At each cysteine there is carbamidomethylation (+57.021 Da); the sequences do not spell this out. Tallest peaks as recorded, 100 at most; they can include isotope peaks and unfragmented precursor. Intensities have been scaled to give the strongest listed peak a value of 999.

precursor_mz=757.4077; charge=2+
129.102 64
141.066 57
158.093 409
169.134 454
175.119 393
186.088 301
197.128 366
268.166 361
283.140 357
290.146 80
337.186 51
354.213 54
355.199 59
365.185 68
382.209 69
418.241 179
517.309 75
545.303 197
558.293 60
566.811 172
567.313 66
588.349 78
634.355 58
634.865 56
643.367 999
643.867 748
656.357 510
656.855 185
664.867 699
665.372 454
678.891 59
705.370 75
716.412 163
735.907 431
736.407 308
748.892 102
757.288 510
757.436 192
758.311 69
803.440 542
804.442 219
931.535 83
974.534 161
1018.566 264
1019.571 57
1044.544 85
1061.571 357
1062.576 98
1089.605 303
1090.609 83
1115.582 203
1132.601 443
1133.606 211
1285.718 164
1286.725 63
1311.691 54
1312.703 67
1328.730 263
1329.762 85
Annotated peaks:
mz,ion
664.87,y12^2
803.44,y7
656.36,y12-NH3^2
169.13,int. PV-CO
665.37,y12^2 M+1
1132.60,y10
158.09,a2
175.12,y1
197.13,int. PV
268.17,int. APV
283.14,b3
1061.57,y9
186.09,b2
1328.73,y12
804.44,y7 M+1
1133.61,y10 M+1
1115.58,y10-NH3
656.86,y12-NH3^2 M+1
418.24,y3
566.81,y10^2
716.41,y6
974.53,y8
748.89,precursor-NH3^2
1062.58,y9 M+1
1044.54,y9-NH3
290.15,y2
588.35,y5
517.31,y4
382.21,b4
365.19,b4-NH3
1312.70,y12-NH3 M+1
567.31,y10^2 M+1
558.29,y10-NH3^2
355.20,int. PVAS
354.21,a4
1311.69,y12-NH3
Candidates:
1) NAPVASK(carb)SQAVKDR, good, 90%
Modified residues: carbamylation on K7
Molecular formula: C62H108N22O22
Precursor error: -0.0 ppm
Source protein: Actin-related protein 2/3 complex subunit 5 (DPMN_111795, A0A9D4KEX7)
Position in protein: 47-60
Observed mass: 1512.801 Da
Order not shown by the fragments: N1-A2

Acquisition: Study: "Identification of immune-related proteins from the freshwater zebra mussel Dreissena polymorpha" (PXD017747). organism=Dreissena polymorpha. The peptides come from proteins digested with trypsin. Data were collected on Q Exactive HF.